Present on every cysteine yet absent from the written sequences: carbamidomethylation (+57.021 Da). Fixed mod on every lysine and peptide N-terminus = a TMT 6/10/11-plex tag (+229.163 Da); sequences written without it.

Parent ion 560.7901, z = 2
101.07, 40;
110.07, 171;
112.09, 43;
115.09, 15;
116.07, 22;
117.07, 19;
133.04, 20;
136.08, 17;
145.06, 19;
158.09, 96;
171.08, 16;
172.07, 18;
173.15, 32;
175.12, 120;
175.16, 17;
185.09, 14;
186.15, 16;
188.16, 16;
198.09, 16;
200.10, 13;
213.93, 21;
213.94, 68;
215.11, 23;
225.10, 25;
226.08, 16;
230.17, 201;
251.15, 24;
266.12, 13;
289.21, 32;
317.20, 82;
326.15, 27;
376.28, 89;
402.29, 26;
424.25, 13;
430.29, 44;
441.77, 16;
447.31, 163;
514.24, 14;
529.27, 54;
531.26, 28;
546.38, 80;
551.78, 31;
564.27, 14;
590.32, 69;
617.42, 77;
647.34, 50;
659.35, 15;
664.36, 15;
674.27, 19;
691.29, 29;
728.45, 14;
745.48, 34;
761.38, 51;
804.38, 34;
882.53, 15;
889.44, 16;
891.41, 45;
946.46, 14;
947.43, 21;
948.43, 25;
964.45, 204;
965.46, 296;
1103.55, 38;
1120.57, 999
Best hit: SLCGNQGR
Probability correct: 0.99
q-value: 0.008 | From protein: Endosome/lysosome-associated apoptosis and autophagy regulator 1 (ELAPOR1, Q6UXG2) | Residues: 702-709 | Observed mass: 1119.566 Da | Specificity: one end was not made by the enzyme | Order not shown by the fragments: none
What each peak is:
1120.57 → prec+
230.17 → tag ion
175.12 → y1+
158.09 → y1-NH3+
317.20 → b1+
590.32 → b3+
761.38 → b5+
647.34 → b4+
430.29 → b2+
112.09 → imm. R-NH3
101.07 → imm. Q
804.38 → y7+
289.21 → a1+
551.78 → prec-H2O++
691.29 → y6+
531.26 → y5+
402.29 → a2+
215.11 → y2-NH3+
133.04 → imm. C(cam)
674.27 → y6-NH3+
889.44 → b6+
514.24 → y5-NH3+
946.46 → b7+

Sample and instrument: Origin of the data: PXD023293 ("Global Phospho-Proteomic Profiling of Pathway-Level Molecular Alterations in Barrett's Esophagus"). Sample species: Homo sapiens. Sample details: material: esophageal biopsy; multiplexed: Barrett's esophagus, paired adjacent normal and non-Barrett's control biopsies. Enzyme: trypsin. Run on Q Exactive HF-X. These are deconvoluted peaks, so an ion of higher charge, the precursor included, can appear at its 1+ m/z.